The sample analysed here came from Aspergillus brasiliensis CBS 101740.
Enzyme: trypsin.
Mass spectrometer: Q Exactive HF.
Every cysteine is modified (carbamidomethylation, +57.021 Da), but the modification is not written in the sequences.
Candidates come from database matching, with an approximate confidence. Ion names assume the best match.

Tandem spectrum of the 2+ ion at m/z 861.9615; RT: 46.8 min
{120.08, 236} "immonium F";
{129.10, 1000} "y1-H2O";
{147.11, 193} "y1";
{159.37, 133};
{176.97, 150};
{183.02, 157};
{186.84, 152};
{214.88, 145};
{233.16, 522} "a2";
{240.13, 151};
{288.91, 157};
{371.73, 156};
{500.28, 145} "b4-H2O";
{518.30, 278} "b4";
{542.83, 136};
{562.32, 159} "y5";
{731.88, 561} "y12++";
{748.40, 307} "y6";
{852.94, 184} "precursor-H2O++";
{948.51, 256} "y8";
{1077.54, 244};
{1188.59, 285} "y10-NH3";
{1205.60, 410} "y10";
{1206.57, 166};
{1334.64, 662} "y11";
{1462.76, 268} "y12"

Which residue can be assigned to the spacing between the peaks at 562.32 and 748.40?
Peak-to-peak difference 186.08; matches tryptophan (W), residue mass 186.08.

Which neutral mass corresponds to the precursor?
1721.908 Da, calculated as (m/z − 1.00728) × 2.

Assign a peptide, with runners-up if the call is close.
FLKEQESLWTNTVK (strong)

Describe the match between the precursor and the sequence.
+5.6 ppm, based on a calculated m/z of 861.9567.

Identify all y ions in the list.
y1, y5, y6, y8, y10, y11 and y12.

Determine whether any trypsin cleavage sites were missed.
After K3; 1 in total.